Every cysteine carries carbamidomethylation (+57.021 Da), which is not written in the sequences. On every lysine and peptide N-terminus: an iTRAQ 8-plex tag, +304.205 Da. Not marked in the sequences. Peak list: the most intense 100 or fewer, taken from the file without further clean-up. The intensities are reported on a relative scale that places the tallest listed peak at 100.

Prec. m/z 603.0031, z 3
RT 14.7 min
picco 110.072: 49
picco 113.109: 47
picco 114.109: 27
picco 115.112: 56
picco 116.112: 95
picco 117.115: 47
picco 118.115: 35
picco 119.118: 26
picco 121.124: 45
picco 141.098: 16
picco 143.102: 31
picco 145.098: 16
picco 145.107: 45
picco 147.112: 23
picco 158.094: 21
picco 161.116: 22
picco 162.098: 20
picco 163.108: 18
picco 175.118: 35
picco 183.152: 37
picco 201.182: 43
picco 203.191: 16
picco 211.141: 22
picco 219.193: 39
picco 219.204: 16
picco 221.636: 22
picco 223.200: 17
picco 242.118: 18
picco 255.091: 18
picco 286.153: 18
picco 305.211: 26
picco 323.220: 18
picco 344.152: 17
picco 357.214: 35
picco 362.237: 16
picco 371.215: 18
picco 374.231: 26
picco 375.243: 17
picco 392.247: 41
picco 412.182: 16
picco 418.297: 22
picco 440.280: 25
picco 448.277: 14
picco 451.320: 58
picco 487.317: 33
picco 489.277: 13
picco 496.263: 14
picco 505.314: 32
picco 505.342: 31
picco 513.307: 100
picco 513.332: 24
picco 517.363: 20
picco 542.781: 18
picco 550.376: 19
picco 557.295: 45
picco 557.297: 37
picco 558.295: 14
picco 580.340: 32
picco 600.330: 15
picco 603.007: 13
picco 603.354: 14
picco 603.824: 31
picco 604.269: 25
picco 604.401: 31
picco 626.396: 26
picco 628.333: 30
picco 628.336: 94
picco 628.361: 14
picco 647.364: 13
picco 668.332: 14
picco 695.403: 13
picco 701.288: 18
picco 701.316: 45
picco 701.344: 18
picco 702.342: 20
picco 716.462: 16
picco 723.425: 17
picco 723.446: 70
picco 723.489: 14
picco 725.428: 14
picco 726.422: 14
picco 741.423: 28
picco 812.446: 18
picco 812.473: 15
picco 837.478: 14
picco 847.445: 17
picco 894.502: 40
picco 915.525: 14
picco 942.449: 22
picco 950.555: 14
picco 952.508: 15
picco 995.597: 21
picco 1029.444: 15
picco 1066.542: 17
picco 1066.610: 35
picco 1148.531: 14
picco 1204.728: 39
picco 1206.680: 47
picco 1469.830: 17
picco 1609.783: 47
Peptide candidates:
1. HDAIATGNPLPIQR 99%
PTMs: only the fixed ones; Chemical formula: C72[13C]7H131N24[15N]O23; Monoisotopic mass: 1806.0055 Da; Error: -10.0 ppm; Matched intensity: 40%; Cleavages seen: 11 of 13; Order not fixed by the main ion series: P11-Q13
Peaks accounted for: 110.072 = Imm-H, 113.109 = reporter ion, 114.109 = reporter ion, 115.112 = reporter ion, 116.112 = reporter ion, 117.115 = reporter ion, 118.115 = reporter ion, 119.118 = reporter ion, 158.094 = y1-NH3, 175.118 = y1, 221.636 = b1^2+, 286.153 = y2-NH3, 305.211 = tag ion, 344.152 = internal ATGN, 371.215 = b4^2+, 489.277 = y9-H2O^2+, 513.307 = y4, 542.781 = b8^2+, 557.297 = b2, 558.295 = b2 iso1, 600.330 = a3, 603.007 = precursor^3+, 626.396 = y5, 628.336 = b3, 723.446 = y6, 741.423 = b4, 812.446 = b5, 837.478 = y7, 894.502 = y8, 952.508 = b7-H2O, 1066.542 = b8-H2O, 1066.610 = y10

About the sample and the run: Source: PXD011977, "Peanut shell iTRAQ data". This one is from Arachis hypogaea. Recorded for this sample: run type: fraction series; material: shell; extract: high-pH reversed-phase peptide fraction; itraq channels: mixed treatment conditions. Enzyme: trypsin. The instrument used was TripleTOF 5600.